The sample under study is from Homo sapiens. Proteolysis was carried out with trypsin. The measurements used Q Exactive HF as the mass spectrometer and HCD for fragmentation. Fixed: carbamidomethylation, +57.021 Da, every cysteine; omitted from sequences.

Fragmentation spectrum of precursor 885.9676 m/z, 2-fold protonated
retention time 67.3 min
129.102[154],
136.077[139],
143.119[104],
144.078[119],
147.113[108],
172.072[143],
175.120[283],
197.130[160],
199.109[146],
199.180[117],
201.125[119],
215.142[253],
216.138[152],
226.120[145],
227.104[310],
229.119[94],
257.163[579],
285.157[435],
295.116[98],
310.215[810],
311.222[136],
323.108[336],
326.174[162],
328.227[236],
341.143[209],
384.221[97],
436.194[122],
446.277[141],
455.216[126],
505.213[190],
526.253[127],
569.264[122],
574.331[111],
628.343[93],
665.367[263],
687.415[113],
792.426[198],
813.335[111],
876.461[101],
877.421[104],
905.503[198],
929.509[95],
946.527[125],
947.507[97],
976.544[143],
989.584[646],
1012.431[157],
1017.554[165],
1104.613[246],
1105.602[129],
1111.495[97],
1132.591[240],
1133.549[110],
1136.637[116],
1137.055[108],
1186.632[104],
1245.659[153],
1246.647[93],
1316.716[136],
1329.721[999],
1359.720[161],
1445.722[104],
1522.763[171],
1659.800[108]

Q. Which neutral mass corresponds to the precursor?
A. It comes to 1769.921 Da, via (m/z − 1.00728) × 2.

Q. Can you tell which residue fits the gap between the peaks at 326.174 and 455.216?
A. Delta = 129.042; match: glutamate (E) (residue mass 129.043).

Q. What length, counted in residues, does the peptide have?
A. A total of 16 residues.

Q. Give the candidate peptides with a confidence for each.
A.
- PEVEALDASLEDLLTR (near certain, 99%)

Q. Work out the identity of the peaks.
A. y1 175.120; y8 946.527; y9 1017.554; y10 1132.591; y12 1316.716; b2 227.104; b3 326.174; b4 455.216; b5 526.253; y8-NH3 929.509; a2 199.109